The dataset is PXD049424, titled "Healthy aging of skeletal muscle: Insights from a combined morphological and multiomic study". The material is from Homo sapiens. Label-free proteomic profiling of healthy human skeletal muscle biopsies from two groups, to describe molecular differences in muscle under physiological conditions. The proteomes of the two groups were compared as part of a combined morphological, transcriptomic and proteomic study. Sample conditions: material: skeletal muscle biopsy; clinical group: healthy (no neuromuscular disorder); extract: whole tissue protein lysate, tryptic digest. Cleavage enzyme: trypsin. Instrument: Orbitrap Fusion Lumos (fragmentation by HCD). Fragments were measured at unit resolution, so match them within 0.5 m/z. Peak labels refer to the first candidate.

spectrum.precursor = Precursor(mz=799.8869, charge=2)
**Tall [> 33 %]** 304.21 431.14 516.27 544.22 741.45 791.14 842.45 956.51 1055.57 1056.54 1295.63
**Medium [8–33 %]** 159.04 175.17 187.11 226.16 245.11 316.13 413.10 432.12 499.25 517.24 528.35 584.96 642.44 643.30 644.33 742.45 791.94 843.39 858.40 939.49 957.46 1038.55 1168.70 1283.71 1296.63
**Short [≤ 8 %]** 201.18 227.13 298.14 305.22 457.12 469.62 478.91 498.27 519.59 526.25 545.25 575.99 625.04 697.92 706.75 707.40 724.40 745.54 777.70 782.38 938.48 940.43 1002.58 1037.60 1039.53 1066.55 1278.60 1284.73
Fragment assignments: 304.21 (y2), 741.45 (y6), 431.14 (b4), 956.51 (y8), 1055.57 (y9), 516.27 (y4), 791.14 (prec-H2O++), 842.45 (y7), 1295.63 (b12), 544.22 (b5), 1056.54 (y9 iso1), 742.45 (y6 iso1), 957.46 (y8 iso1), 584.96 (y10++), 187.11 (b2), 528.35 (y9++), 316.13 (b3), 1296.63 (b12 iso1), 939.49 (y8-NH3), 175.17 (y1), 1283.71 (y11), 643.30 (b6), 1168.70 (y10), 858.40 (b8), 1038.55 (y9-NH3), 642.44 (y11++), 644.33 (y5), 159.04 (a2), 413.10 (b4-H2O), 432.12 (b4 iso1), 843.39 (y7 iso1), 499.25 (y4-NH3), 517.24 (y4 iso1), 545.25 (b5 iso1), 478.91 (y8++), 526.25 (b5-H2O), 940.43 (y8-NH3 iso1), 1284.73 (y11 iso1), 1037.60 (y9-H2O), 1066.55 (b10-NH3), 498.27 (y4-H2O), 724.40 (y6-NH3), 298.14 (b3-H2O), 1278.60 (b12-NH3), 697.92 (y12-H2O++), 1039.53 (y9-NH3 iso1)
Interpretation: DAEDIVNTPKPDER
Confidence in the match: very strong
Lower-ranked matches: nothing close
Mods: none; Formula: C66H107N19O27; Share of listed intensity explained: 91%; Backbone bonds with an ion: 11 of 13; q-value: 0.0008; Protein match: Alpha-actinin-2 (ACTN2, P35609); Specificity: one end was not made by the enzyme